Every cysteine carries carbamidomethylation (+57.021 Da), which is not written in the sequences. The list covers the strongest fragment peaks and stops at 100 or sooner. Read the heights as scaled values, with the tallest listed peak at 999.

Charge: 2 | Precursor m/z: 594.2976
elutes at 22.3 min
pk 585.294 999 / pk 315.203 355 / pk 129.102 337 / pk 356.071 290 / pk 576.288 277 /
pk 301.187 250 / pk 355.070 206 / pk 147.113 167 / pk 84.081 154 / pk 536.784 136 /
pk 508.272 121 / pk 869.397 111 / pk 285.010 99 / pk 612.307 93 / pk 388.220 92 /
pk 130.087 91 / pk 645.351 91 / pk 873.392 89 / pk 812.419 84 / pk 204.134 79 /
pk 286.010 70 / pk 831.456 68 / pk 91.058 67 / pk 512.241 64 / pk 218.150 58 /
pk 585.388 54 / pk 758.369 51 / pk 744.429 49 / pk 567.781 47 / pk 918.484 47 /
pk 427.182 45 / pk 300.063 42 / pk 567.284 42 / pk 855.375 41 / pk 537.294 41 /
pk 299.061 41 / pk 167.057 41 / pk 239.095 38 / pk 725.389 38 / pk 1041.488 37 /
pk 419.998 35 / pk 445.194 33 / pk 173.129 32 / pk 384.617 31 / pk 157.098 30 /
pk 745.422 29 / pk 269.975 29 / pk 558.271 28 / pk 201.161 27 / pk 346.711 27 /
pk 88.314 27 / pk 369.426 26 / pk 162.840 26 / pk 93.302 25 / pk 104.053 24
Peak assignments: {"precursor-H2O(2+)": 585.294, "y3": 315.203, "y1-H2O": 129.102, "y1": 147.113, "imm. K-NH3": 84.081, "y11(2+)": 536.784, "y10(2+)": 508.272, "y1-NH3": 130.087, "y6": 645.351, "b9": 873.392, "y8": 831.456, "b11-H2O(2+)": 512.241, "y2": 218.150, "b8": 758.369, "y7": 744.429, "y9": 918.484, "b9-H2O": 855.375, "b11": 1041.488}
Best hit: DGPSSVSKDPAK
Estimated confidence: almost certain
Next best: nothing close
PTMs: none
Chemical formula: C49H82N14O20
Theoretical neutral mass: 1186.5830 Da
Precursor error: -2.0 ppm
Share of listed intensity explained: 53%
Cleavages seen: 10 of 11
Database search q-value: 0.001
Neutral mass: 1186.581 Da
Residues the ladder does not order: S7-K8

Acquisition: Proteins were proteolysed with trypsin. Tandem mass spectra were obtained on Q Exactive.